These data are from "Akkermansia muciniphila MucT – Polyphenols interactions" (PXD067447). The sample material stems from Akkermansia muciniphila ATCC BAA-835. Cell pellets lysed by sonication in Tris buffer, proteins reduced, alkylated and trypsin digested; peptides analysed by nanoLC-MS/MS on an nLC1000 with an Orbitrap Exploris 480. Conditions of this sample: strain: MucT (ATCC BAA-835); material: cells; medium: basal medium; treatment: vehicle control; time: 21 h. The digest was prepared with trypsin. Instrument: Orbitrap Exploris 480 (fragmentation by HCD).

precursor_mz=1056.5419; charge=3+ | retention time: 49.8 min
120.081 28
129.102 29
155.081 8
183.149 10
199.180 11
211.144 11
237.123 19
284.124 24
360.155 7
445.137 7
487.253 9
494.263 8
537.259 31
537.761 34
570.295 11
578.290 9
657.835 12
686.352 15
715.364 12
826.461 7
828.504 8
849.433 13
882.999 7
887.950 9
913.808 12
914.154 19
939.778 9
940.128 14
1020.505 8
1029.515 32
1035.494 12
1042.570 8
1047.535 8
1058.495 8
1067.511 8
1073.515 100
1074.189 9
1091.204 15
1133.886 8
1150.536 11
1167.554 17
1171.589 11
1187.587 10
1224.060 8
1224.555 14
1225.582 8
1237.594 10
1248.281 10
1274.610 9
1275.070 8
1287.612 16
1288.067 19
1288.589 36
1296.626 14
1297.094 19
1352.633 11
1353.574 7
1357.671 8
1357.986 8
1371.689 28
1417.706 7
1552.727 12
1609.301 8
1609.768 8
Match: IIGQVQAIDRMIDEDVPCEDVLAQLNAAK [possible, 60%]
Fragment annotation: y1-H2O (129.102), a2 (199.180), y13^2 (686.352), y8 (828.504), b15^2 (849.433), y10 (1042.570), y13 (1371.689)